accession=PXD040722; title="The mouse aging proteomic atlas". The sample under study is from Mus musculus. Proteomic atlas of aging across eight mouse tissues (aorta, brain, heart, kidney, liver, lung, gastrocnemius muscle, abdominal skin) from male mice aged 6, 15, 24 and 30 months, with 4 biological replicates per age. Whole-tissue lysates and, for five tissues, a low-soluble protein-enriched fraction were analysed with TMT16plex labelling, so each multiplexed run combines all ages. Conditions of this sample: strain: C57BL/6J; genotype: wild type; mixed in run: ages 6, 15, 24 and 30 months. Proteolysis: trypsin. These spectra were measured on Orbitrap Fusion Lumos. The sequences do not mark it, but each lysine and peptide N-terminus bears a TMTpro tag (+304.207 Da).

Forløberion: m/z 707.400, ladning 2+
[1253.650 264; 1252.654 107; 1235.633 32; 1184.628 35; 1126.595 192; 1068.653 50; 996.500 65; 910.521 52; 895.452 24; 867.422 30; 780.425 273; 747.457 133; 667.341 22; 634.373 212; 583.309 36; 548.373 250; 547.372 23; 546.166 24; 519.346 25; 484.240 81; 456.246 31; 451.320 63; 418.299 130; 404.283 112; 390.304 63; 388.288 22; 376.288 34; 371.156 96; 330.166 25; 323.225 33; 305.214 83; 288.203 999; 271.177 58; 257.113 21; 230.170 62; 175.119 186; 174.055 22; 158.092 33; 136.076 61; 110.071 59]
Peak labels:
175.119	y1+
288.203	y2+
667.341	y5+
780.425	y6+
895.452	y7+
996.500	y8+
418.299	b1+
519.346	b2+
634.373	b3+
747.457	b4+
910.521	b5+
1126.595	b7+
158.092	y1-NH3+
271.177	y2-NH3+
390.304	a1+
330.166	int(TDL)
136.076	Y immonium
305.214	intact tag
Proposed peptides: {"ITDLYTDLR": "99%"}
Chemical formula: C57[13C]7H105N13[15N]2O20
Explained intensity: 64%
Bond coverage: 7 of 8
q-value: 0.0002
Protein match: Spectrin beta chain, non-erythrocytic 1 (Sptbn1, Q62261)
Protein's organism: Mus musculus